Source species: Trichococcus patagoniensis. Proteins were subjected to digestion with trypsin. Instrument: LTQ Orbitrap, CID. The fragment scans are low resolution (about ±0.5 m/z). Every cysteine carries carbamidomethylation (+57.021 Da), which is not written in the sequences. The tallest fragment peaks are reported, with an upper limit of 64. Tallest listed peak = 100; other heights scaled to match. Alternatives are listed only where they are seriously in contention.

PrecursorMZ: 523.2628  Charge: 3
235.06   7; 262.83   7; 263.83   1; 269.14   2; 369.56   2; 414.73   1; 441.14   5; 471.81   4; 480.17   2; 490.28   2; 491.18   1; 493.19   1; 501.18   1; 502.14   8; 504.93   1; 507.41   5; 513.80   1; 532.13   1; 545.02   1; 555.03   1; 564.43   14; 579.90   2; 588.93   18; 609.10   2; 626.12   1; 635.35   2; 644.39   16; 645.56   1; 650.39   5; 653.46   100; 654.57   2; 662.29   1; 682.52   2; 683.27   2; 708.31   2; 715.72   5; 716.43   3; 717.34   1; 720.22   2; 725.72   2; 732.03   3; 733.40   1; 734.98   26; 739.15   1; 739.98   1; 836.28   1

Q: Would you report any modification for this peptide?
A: No, none to report.

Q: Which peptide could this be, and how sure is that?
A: VYEYANEHKISSK 0.99

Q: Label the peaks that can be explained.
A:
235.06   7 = a2; 262.83   7 = n/a; 263.83   1 = n/a; 269.14   2 = n/a; 369.56   2 = n/a; 414.73   1 = n/a; 441.14   5 = n/a; 471.81   4 = y8²⁺; 480.17   2 = n/a; 490.28   2 = n/a; 491.18   1 = n/a; 493.19   1 = n/a; 501.18   1 = n/a; 502.14   8 = n/a; 504.93   1 = n/a; 507.41   5 = y9²⁺; 513.80   1 = n/a; 532.13   1 = n/a; 545.02   1 = n/a; 555.03   1 = n/a; 564.43   14 = n/a; 579.90   2 = y10-H2O²⁺; 588.93   18 = y10²⁺; 609.10   2 = n/a; 626.12   1 = n/a; 635.35   2 = n/a; 644.39   16 = y11-H2O²⁺; 645.56   1 = n/a; 650.39   5 = n/a; 653.46   100 = y11²⁺; 654.57   2 = n/a; 662.29   1 = n/a; 682.52   2 = n/a; 683.27   2 = n/a; 708.31   2 = n/a; 715.72   5 = n/a; 716.43   3 = n/a; 717.34   1 = n/a; 720.22   2 = n/a; 725.72   2 = n/a; 732.03   3 = n/a; 733.40   1 = n/a; 734.98   26 = y12²⁺; 739.15   1 = n/a; 739.98   1 = n/a; 836.28   1 = n/a

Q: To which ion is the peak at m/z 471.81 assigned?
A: Peak at m/z 471.81, assigned y8²⁺: the last 8 residues (NEHKISSK), charge 2+.

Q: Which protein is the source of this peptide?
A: Translation initiation factor IF-2 (infB, A0A2T5IKA0), residues 6 to 18.

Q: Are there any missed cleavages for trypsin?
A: The chain stayed uncut after K9, which makes 1.

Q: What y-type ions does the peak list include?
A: y8, y9, y10, y11 and y12.